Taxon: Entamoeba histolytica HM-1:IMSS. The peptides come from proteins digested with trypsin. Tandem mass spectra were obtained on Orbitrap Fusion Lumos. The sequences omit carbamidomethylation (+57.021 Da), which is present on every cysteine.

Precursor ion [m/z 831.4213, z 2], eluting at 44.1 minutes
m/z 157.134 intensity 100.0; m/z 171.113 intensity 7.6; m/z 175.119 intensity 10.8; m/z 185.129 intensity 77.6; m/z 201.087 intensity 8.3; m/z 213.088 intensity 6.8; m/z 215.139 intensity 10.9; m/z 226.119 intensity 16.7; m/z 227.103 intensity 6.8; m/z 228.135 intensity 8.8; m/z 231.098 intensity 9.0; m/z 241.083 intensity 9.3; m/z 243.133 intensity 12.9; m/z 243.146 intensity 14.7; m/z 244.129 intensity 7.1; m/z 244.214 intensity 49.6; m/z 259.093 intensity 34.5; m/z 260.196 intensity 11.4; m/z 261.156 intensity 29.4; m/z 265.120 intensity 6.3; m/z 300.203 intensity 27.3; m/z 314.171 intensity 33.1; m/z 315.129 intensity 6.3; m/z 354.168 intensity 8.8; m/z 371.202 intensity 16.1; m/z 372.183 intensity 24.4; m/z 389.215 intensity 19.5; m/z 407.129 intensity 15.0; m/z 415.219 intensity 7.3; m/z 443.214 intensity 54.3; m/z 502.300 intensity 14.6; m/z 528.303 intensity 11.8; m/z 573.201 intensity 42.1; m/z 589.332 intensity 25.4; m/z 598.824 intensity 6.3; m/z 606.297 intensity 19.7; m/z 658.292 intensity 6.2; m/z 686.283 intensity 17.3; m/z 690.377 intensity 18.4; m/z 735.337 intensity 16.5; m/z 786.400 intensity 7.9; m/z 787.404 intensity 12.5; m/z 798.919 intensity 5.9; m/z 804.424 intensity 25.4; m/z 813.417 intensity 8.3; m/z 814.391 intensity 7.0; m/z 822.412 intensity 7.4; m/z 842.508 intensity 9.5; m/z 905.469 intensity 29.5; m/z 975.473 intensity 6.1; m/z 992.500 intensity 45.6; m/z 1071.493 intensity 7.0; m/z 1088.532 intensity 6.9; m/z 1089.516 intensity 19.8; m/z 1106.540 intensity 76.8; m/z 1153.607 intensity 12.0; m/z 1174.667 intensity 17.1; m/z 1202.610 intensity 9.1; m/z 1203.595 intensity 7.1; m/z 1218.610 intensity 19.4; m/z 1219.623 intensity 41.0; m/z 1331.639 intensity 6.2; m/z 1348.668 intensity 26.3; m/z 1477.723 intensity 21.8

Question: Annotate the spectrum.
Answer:
* 261.156 = y2
* 389.215 = y3
* 502.300 = y4
* 589.332 = y5
* 690.377 = y6
* 804.424 = y7
* 905.469 = y8
* 992.500 = y9
* 1106.540 = y10
* 1219.623 = y11
* 1348.668 = y12
* 1477.723 = y13
* 185.129 = b2
* 314.171 = b3
* 443.214 = b4
* 243.146 = y2-H2O
* 244.129 = y2-NH3
* 371.202 = y3-H2O
* 372.183 = y3-NH3
* 975.473 = y9-NH3
* 1088.532 = y10-H2O
* 1089.516 = y10-NH3
* 1202.610 = y11-NH3
* 1331.639 = y12-NH3
* 157.134 = a2
* 415.219 = a4
* 822.412 = parent-H2O²⁺
* 215.139 = internal-IE-CO
* 228.135 = internal-LN
* 231.098 = internal-EE-CO
* 241.083 = internal-EE-H2O
* 243.133 = internal-IE
* 259.093 = internal-EE

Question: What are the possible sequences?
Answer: AIEELNSTNTSLQNK
Probability correct: 0.99
Lower-ranked matches: none

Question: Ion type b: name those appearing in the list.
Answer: b2, b3 and b4.

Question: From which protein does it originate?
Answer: Chaperone DnaJ C-terminal domain-containing protein (EHI_110530, C4LUA2), residues 249 to 263.

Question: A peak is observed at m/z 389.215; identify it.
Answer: m/z 389.215 corresponds to y3, i.e. the last 3 residues (QNK), charge 1+.